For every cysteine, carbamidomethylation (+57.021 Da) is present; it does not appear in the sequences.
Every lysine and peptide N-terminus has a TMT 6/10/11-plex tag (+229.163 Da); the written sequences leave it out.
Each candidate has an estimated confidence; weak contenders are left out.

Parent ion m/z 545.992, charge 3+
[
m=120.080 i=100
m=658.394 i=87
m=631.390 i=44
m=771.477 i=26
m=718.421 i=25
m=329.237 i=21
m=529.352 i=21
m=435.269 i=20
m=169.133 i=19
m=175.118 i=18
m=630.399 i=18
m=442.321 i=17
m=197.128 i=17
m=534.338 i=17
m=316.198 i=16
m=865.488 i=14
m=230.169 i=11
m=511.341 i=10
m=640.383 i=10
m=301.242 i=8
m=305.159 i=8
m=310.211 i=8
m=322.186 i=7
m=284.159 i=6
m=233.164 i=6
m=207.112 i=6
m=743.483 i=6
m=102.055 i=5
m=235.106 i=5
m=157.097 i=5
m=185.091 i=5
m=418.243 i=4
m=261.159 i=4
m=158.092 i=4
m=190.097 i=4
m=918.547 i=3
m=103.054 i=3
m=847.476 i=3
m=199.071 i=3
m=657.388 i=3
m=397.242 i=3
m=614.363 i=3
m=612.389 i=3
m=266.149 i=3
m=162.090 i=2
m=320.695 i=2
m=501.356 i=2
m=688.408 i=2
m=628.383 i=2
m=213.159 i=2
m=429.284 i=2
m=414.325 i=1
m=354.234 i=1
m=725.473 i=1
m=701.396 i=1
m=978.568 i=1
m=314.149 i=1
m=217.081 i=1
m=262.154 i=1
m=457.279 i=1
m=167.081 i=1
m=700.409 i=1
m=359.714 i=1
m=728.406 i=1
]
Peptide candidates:
#1 VLSEIFSPVLFR	99%
Theoretical neutral mass: 1634.9599 Da | Explained intensity: 96% | Taxon: Mus musculus
Ion assignments:
* 102.055 = E immonium
* 120.080 = F immonium
* 157.097 = int SP-CO
* 158.092 = y1-NH3
* 167.081 = int SP-H2O
* 169.133 = int PV-CO
* 175.118 = y1
* 185.091 = int SP
* 197.128 = int PV
* 199.071 = int SE-H2O
* 207.112 = int FS-CO
* 213.159 = int VL
* 217.081 = int SE
* 230.169 = whole tag
* 233.164 = int IF-CO
* 235.106 = int FS
* 261.159 = int IF
* 266.149 = int SPV-H2O
* 284.159 = int SPV
* 301.242 = a1
* 305.159 = y2-NH3
* 310.211 = int PVL
* 316.198 = y5 2+
* 322.186 = y2
* 329.237 = b1
* 359.714 = y6 2+
* 397.242 = int SPVL
* 414.325 = a2
* 418.243 = y3-NH3
* 435.269 = y3
* 442.321 = b2
* 457.279 = int PVLF
* 501.356 = a3
* 511.341 = b3-H2O
* 529.352 = b3
* 534.338 = y4
* 614.363 = y5-NH3
* 630.399 = a4
* 631.390 = y5
* 640.383 = b4-H2O
* 658.394 = b4
* 700.409 = y6-H2O
* 701.396 = y6-NH3
* 718.421 = y6
* 743.483 = a5
* 771.477 = b5
* 847.476 = y7-H2O
* 865.488 = y7
* 918.547 = b6
* 978.568 = y8

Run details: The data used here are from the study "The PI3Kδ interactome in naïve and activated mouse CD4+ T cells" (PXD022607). The specimen is from Mus musculus. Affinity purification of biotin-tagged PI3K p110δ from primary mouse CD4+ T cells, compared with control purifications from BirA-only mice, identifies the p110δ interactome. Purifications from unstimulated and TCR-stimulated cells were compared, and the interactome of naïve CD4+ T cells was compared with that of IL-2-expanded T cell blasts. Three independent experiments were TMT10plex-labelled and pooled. Recorded for this sample: material: CD4+ T cell blasts; extract: streptavidin affinity purification; mixed: p110δ-AviTag vs control pull-down, unstimulated vs TCR-stimulated. Protein digestion was performed with trypsin. Instrument: Q Exactive Plus (fragmentation by HCD).